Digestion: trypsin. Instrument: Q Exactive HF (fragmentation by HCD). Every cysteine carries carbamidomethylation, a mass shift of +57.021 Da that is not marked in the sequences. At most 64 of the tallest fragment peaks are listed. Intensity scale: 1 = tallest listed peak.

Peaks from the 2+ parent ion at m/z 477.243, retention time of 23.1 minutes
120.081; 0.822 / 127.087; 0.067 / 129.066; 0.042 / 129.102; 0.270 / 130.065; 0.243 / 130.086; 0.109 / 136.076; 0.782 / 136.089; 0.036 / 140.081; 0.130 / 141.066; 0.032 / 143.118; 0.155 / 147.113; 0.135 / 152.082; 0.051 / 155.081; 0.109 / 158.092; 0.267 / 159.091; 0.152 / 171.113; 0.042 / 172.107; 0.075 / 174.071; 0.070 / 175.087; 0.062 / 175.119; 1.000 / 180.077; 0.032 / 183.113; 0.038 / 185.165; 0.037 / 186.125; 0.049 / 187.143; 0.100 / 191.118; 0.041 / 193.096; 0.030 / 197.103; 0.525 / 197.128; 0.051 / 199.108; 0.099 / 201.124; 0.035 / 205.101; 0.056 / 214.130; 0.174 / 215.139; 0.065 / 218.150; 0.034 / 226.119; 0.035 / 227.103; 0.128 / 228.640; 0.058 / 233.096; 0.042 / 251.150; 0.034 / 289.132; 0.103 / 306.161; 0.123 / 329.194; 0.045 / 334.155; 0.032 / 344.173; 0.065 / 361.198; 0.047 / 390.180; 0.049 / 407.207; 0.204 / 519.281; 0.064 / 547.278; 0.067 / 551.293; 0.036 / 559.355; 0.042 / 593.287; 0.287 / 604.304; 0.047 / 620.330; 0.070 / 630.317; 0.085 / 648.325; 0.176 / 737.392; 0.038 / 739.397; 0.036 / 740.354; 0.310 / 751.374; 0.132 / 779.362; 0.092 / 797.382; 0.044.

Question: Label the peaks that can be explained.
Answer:
- 120.081: immonium F
- 158.092: y1-NH3
- 159.091: immonium W
- 175.119: y1
- 197.103: b2-NH3
- 205.101: internal TM-CO
- 214.130: b2
- 233.096: internal TM
- 289.132: y2-NH3
- 306.161: y2
- 334.155: internal FW
- 344.173: b3-NH3
- 361.198: b3
- 407.207: y3
- 519.281: a4
- 547.278: b4
- 593.287: y4
- 620.330: a5
- 630.317: b5-H2O
- 648.325: b5
- 740.354: y5
- 751.374: a6
- 779.362: b6

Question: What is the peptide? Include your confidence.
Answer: GRFWTMR, probability 0.99

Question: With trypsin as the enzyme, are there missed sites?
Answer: Yes, 1; the enzyme did not cut after R2.

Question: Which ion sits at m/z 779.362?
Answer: The peak at m/z 779.362 is the ion b6, which here means the first 6 residues (GRFWTM), charge 1+.

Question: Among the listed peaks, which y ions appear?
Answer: y1, y2, y3, y4 and y5.